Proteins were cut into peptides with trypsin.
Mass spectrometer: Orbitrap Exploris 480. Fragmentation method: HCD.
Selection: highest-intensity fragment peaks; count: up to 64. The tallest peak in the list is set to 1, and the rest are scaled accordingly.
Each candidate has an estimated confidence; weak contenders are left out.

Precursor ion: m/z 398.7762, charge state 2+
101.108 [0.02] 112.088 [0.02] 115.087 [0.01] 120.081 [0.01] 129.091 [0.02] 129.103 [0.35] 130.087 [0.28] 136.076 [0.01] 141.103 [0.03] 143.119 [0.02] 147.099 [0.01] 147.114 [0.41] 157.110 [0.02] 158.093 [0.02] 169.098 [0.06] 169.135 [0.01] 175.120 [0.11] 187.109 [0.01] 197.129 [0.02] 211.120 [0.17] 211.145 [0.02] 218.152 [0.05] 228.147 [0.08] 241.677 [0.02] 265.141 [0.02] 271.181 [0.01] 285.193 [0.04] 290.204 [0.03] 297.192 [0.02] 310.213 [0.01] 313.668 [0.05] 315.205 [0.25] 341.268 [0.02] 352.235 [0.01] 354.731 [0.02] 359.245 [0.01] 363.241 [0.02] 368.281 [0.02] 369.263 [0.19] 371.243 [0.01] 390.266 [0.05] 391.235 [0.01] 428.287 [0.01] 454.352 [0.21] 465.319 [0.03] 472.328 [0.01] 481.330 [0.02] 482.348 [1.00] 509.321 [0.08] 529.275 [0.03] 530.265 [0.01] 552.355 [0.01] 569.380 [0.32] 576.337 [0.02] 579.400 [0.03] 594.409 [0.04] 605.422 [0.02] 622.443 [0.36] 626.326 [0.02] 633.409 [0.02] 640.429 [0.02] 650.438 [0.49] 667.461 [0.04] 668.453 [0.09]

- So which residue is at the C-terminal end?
  K = lysine.

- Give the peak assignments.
  y1 +K	147.11
y2 +A	218.15
y3 +P	315.21
y4 +I	428.29
b3 +RVI	369.26
b4 +I	482.35
b4²⁺	241.68
b5 +P	579.40
b5²⁺	290.20
b6 +A	650.44
y1-H2O	129.10
y1-NH3	130.09
y3-H2O	297.19
b3-NH3	352.24
b4-NH3	465.32
b6-NH3	633.41
a3	341.27
a4	454.35
a6	622.44
parent-NH3²⁺	390.27
int. PA-CO	141.10
int. PA	169.10
int. IP	211.15
imm K	101.11
imm R-NH3	112.09

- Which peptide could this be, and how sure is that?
  RVIIPAK
Chance of being right: 0.99
Other possibilities: none found

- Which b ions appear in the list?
  b3, b4, b5 and b6.

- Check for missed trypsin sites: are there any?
  Uncut after R1; total 1.

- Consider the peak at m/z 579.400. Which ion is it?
  The ion b5 accounts for m/z 579.400: the first 5 residues (RVIIP), charge 1+.

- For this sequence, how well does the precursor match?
  The deviation from the calculated m/z of 398.7738 is +6.0 ppm.